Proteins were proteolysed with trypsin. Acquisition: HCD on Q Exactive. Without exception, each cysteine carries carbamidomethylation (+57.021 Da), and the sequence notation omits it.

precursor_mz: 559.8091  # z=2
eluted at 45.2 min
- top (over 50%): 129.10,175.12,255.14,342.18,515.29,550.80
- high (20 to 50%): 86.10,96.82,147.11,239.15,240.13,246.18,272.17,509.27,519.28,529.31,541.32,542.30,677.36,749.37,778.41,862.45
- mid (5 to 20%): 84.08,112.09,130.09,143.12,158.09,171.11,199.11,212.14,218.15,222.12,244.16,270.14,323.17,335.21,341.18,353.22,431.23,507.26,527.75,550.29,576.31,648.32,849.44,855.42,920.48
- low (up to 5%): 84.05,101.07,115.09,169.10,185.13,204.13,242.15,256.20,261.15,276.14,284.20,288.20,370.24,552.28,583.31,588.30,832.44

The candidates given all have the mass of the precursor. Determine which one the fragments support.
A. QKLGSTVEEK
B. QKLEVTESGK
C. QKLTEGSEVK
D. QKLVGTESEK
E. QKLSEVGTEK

Candidate C, QKLTEGSEVK. b and y ions that find a matching peak: 4 for A, 5 for B, 7 for C, 4 for D and 4 for E.

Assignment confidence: 90%
Assignments: 84.05 [immonium E-H2O], 84.08 [immonium K-NH3], 86.10 [immonium L/I], 101.07 [a1], 129.10 [y1-H2O], 130.09 [y1-NH3], 147.11 [y1], 239.15 [b2-H2O], 240.13 [b2-NH3], 246.18 [y2], 353.22 [b3-NH3], 370.24 [b3], 519.28 [y5], 550.80 [parent-H2O^2+], 583.31 [b5-NH3], 648.32 [y6], 749.37 [y7], 855.42 [b8-H2O], 862.45 [y8]